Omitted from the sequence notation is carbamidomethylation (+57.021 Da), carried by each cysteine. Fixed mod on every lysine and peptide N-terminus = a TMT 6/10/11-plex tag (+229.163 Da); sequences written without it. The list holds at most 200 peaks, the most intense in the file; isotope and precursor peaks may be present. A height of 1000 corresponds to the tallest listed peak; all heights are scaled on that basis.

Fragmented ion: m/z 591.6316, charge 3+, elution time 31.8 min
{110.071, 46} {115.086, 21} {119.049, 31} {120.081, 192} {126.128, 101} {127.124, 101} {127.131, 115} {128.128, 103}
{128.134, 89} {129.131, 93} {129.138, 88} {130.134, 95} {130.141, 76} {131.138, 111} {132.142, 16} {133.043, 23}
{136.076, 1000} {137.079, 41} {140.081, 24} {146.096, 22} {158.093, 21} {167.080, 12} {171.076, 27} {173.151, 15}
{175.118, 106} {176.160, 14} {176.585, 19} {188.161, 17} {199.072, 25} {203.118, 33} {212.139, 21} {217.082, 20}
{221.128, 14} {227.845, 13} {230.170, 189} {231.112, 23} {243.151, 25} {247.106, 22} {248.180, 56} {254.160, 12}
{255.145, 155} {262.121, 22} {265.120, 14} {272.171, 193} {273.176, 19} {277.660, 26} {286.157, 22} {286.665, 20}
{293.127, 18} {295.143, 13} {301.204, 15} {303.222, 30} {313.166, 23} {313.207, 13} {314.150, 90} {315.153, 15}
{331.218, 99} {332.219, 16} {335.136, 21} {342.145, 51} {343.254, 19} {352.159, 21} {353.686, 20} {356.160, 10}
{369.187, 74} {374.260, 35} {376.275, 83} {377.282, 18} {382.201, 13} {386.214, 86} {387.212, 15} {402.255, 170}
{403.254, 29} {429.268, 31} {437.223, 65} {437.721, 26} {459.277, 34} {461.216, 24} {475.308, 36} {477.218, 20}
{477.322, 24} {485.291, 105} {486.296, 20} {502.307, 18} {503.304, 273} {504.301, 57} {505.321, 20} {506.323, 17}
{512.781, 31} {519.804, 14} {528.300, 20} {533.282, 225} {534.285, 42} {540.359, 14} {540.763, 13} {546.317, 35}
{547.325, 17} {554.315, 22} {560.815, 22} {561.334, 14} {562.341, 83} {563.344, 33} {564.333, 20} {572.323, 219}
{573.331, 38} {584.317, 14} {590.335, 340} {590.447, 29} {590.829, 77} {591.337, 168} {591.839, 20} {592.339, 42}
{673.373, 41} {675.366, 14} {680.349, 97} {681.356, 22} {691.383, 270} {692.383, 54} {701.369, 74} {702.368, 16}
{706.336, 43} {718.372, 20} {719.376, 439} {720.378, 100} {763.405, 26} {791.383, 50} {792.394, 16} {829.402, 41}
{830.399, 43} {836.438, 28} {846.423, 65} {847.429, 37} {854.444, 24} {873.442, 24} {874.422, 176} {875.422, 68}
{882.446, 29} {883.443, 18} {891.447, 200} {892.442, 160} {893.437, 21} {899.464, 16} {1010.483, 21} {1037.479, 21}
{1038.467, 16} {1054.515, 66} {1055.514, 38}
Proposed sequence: TATSEYQT[Dehydrated]FFNPR (strong, 90%)
Formula: C78[13C]4H118N19[15N]O24; Precursor error: -0.2 ppm; Intensity explained: 69%; Protein match: Prothrombin (F2, P00734); Location: 315-327; Taxon: Homo sapiens; Order taken from the database: S4-E5
Fragment annotation:
  175.118 y1 +R
  272.171 y2 +P
  386.214 y3 +N
  533.282 y4 +F
  680.349 y5 +F
  382.201 y6++ +T[Dehydrated]
  891.447 y7 +Q
  1054.515 y8 +Y
  331.218 b1 +T
  402.255 b2 +A
  503.304 b3 +T
  719.376 b5 +SE
  882.446 b6 +Y
  158.093 y1-NH3
  254.160 y2-H2O
  255.145 y2-NH3
  369.187 y3-NH3
  873.442 y7-H2O
  874.422 y7-NH3
  437.223 y7-H2O++
  1037.479 y8-NH3
  485.291 b3-H2O
  572.323 b4-H2O
  701.369 b5-H2O
  303.222 a1
  374.260 a2
  475.308 a3
  691.383 a5
  854.444 a6
  199.072 SE-H2O internal
  203.118 T[Dehydrated]F-CO internal
  217.082 SE internal
  231.112 T[Dehydrated]F internal
  262.121 FN internal
  295.143 FF internal
  120.081 immonium F
  136.076 immonium Y
  230.170 tag ion
  126.128 tag reporter
  127.124 tag reporter
  127.131 tag reporter
  128.128 tag reporter
  128.134 tag reporter
  129.131 tag reporter
  129.138 tag reporter
  130.134 tag reporter
  130.141 tag reporter
  131.138 tag reporter
  132.142 tag reporter isotope
  137.079 immonium Y isotope
  273.176 y2 isotope
  332.219 b1 isotope
  437.721 y7-H2O++ isotope
  486.296 b3-H2O isotope
  534.285 y4 isotope
  573.331 b4-H2O isotope
  681.356 y5 isotope
  692.383 a5 isotope
  702.368 b5-H2O isotope
  720.378 b5 isotope
  875.422 y7-NH3 isotope
  883.443 b6 isotope
  1055.514 y8 isotope

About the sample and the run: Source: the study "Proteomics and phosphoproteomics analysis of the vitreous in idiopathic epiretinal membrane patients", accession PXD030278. Derived from Homo sapiens. The sample: material: vitreous humor. Peptides were generated by digestion with trypsin. Precursors were fragmented using HCD; instrument: Orbitrap Exploris 480.